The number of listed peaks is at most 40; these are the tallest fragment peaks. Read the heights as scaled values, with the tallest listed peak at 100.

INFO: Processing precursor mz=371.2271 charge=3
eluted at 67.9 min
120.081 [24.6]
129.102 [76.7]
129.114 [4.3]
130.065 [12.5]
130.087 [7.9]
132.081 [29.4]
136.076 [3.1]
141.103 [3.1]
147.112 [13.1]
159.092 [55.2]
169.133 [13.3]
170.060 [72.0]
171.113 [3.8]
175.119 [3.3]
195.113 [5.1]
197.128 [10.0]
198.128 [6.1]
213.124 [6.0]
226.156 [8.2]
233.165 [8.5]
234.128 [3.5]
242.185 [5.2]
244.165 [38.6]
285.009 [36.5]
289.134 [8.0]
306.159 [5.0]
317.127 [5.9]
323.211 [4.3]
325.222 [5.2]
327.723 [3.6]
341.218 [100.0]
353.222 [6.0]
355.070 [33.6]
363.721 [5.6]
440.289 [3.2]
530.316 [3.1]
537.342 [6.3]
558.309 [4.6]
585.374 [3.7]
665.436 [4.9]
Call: WFLKPVPPK (confident)
Modified residues: none; Calculated mass: 1110.6590 Da; Matched intensity: 60%; Cleavages seen: 6 of 8; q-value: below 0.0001; Protein's organism: Cupriavidus metallidurans; Observed mass: 1110.659 Da; Stretches of unproven order: W1-L3
Ions assigned:
- 341.218: y3
- 129.102: y1-H2O
- 159.092: imm(W)
- 244.165: y2
- 120.081: imm(F)
- 169.133: int. PV-CO
- 147.112: y1
- 197.128: int. PV
- 226.156: y2-H2O
- 130.087: y1-NH3
- 537.342: y5
- 242.185: int. LK
- 325.222: int. KPV
- 195.113: int. PP
- 306.159: a2
- 665.436: y6
- 558.309: b4-NH3
- 171.113: y3 2+
- 440.289: y4

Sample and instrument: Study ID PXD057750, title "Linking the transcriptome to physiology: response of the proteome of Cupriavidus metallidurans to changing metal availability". The sample was obtained from Cupriavidus metallidurans CH34. The sample: medium: Tris-buffered mineral salt medium with sodium gluconate. For digestion, trypsin was used. MS2 spectra: HCD, acquired on Orbitrap Exploris 480.